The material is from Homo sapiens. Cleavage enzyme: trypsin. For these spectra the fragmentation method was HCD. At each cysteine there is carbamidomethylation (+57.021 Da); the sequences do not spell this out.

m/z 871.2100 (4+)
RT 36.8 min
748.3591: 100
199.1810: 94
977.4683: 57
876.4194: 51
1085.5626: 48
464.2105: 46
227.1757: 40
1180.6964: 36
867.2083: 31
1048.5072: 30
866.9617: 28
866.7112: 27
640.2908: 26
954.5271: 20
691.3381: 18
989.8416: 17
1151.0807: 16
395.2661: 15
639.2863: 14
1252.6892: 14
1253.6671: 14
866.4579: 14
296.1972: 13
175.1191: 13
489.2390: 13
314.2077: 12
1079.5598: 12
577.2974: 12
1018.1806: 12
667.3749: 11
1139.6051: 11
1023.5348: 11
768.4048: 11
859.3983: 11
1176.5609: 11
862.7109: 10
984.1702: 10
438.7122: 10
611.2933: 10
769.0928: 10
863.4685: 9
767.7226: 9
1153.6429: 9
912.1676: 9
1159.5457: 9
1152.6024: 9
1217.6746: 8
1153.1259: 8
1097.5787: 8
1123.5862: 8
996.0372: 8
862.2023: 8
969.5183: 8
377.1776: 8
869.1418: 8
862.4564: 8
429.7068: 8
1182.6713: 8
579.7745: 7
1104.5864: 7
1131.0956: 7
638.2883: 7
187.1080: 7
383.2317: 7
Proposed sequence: IISVTPVKNIDPVKNKEINSDQATQGNISSDR as its M+1 isotope
Probability correct: 85%
Elemental formula: C147H250N44O53; Intensity explained: 75%; Cleavages seen: 15 of 31; Neutral mass: 3480.811 Da (M+1 peak); Residues the ladder does not order: P6-D11, P12-D21, S30-D31
Annotated peaks: 175.1191 y1, 187.1080 int(SV), 199.1810 a2, 227.1757 b2, 296.1972 b3-H2O, 314.2077 b3, 377.1776 y3, 395.2661 b4-H2O, 429.7068 y8-H2O++, 438.7122 y8++, 464.2105 y4, 489.2390 y9++, 577.2974 y5, 579.7745 y11-H2O++, 667.3749 int(PVKNID), 691.3381 y6, 748.3591 y7, 767.7226 y21+++, 769.0928 b21+++, 859.3983 y8-NH3, 866.4579 precursor-H2O++++, 866.7112 precursor-NH3++++, 866.9617 precursor-NH3++++ isotope, 867.2083 precursor-NH3++++ 2nd isotope, 869.1418 b24+++, 876.4194 y8, 977.4683 y9, 989.8416 y27+++, 1023.5348 y28+++, 1048.5072 y10, 1085.5626 y30+++, 1151.0807 y21++, 1159.5457 y11-NH3, 1176.5609 y11, 1180.6964 b11, 1252.6892 b23++